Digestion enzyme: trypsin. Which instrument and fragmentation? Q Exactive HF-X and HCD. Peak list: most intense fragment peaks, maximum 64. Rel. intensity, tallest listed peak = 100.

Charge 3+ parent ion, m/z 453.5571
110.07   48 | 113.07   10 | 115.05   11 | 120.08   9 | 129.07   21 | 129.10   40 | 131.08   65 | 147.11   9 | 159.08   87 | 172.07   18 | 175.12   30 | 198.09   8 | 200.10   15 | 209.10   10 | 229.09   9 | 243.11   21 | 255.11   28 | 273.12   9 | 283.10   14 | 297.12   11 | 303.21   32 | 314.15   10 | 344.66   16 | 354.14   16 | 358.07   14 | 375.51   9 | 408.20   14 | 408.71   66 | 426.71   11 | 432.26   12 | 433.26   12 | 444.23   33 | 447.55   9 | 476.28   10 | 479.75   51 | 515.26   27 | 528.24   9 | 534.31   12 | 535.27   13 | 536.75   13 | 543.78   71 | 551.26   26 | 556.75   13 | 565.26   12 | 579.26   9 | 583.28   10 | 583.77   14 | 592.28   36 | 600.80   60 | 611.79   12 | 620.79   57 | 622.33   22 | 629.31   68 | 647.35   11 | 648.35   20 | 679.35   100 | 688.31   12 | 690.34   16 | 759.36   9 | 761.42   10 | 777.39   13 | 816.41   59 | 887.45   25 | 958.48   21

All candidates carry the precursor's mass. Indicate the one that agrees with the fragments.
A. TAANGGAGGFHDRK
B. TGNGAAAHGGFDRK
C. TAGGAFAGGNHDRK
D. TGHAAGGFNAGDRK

B - TGNGAAAHGGFDRK. Matched b and y fragment ions: 7 for A, 16 for B, 3 for C and 5 for D.

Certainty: 99%
Assignments:
mz,ion
110.07,immonium H
115.05,int(GG)
120.08,immonium F
129.07,int(GA)
129.10,y1-H2O+
131.08,a2+
147.11,y1+
159.08,b2+
172.07,int(GN)
200.10,int(GAA)
209.10,int(AH)
229.09,int(GNG)
243.11,int(NGA)
255.11,b3-H2O+
273.12,b3+
303.21,y2+
314.15,int(NGAA)
408.71,y7++
444.23,y8++
447.55,p-H2O+++
479.75,y9++
515.26,y10++
543.78,y11++
592.28,y12-NH3++
600.80,y12++
620.79,y13-NH3++
622.33,y5+
629.31,y13++
679.35,y6+
816.41,y7+
887.45,y8+
958.48,y9+